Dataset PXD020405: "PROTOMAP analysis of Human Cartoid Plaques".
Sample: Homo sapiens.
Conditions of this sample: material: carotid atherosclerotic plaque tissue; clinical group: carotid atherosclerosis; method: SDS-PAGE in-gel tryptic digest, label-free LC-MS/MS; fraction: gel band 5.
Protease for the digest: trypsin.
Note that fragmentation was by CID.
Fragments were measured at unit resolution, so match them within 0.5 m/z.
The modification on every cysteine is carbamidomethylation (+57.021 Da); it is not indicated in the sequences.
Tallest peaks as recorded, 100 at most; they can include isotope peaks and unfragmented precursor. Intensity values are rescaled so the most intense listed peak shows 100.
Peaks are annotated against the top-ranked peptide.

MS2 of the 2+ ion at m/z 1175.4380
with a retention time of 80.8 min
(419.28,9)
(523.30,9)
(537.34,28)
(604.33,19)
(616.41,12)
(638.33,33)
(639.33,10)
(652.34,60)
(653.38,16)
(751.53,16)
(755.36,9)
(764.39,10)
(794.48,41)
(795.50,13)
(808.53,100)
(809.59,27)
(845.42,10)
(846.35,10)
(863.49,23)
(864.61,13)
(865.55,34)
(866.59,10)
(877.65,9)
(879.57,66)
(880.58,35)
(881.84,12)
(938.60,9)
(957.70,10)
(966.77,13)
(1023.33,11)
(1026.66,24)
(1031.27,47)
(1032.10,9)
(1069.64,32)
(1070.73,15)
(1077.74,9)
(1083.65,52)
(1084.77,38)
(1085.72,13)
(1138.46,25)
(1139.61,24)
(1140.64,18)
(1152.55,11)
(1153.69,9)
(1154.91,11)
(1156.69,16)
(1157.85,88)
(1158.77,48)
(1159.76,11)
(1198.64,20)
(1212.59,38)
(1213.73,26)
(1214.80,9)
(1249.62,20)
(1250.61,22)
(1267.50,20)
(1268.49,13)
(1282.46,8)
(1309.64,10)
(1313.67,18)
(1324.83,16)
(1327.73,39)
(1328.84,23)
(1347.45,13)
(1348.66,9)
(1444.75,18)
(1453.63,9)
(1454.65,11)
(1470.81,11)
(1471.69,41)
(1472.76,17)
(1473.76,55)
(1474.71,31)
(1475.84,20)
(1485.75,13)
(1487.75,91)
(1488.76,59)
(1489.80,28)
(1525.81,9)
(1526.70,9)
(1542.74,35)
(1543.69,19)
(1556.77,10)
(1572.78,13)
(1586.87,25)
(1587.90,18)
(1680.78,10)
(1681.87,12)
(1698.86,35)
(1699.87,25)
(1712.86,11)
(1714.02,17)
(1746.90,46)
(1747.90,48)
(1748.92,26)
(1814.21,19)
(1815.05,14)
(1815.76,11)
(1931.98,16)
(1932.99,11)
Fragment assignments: nothing assigned
Leading candidate: unassigned